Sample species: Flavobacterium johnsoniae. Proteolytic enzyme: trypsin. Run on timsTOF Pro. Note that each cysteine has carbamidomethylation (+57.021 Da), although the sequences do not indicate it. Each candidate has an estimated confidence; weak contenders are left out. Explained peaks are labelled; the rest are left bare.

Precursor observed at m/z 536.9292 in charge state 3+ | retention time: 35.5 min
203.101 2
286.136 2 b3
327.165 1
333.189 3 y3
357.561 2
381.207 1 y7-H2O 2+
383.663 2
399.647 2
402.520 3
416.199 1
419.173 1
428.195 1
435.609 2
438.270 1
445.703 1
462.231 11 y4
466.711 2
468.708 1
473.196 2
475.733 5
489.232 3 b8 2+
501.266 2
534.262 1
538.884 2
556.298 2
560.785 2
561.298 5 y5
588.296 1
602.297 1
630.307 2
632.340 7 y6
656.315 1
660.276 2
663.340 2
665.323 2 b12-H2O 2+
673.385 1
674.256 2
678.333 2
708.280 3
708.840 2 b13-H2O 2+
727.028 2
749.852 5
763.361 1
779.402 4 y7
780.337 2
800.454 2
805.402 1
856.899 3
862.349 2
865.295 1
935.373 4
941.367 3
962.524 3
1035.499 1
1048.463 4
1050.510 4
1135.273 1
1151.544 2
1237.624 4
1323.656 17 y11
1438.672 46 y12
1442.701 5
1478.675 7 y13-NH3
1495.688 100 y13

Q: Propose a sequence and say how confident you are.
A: IGDSWRDFAVEASR (prob. 0.99)

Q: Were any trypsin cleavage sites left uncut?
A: 1, C-terminal to R6.